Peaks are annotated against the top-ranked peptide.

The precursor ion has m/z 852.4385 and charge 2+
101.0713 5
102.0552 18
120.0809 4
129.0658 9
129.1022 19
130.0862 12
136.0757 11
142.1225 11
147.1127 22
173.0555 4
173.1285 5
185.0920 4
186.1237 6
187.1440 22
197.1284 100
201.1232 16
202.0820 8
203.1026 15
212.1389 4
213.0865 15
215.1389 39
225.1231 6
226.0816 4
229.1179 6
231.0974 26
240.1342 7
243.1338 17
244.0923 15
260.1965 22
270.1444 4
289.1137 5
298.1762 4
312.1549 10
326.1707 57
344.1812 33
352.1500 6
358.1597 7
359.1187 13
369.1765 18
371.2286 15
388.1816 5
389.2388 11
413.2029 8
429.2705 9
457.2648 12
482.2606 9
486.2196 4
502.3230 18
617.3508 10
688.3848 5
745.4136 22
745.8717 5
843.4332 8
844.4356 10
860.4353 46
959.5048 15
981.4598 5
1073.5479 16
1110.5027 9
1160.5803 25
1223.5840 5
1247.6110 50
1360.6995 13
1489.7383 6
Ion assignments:
ion	m/z
y(1) +K	147.1127
y(2) +L	260.1965
y(3) +E	389.2388
y(4) +L	502.3230
y(5) +D	617.3508
y(6) +A	688.3848
y(7) +G	745.4136
y(8) +D	860.4353
y(9) +V	959.5048
y(10) +N	1073.5479
y(11) +S	1160.5803
y(12) +S	1247.6110
y(13) +I	1360.6995
y(14) +E	1489.7383
b(2) +IT	215.1389
b(3) +E	344.1812
b(4) +I	457.2648
b(8)	844.4356
y(1)-18	129.1022
y(1)-17	130.0862
y(3)-18	371.2286
b(2)-18	197.1284
b(3)-18	326.1707
a(2)	187.1440
a(4)	429.2705
parent-18(2+)	843.4332
int. GA-28	101.0713
int. GA	129.0658
int. DG	173.0555
int. IS-28	173.1285
int. IS	201.1232
int. SN	202.0820
int. TE-28	203.1026
int. TE-18	213.0865
int. EI-18	225.1231
int. DL	229.1179
int. TE	231.0974
int. EI	243.1338
int. DGA	244.0923
int. SSN	289.1137
int. DLE	358.1597
int. DGAD	359.1187
int. SSNV	388.1816
Imm-E	102.0552
Peptide: ITEISSNVDGADLELK (near certain)
Modified residues: none
Elemental formula: C72H122N18O29
Monoisotopic mass: 1702.8625 Da
Bond coverage: 14 of 15
Measured neutral mass: 1702.862 Da
Stretches of unproven order: I1-T2

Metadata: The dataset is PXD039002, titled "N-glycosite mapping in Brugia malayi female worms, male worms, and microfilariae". Organism of origin: Brugia malayi. Sample conditions: material: microfilariae; time: microfilariae; treatment: PNGase F deglycosylation in 18O water; extract: total tryptic peptides (no enrichment). The sample was digested using trypsin. Precursors were fragmented using HCD; instrument: Q Exactive.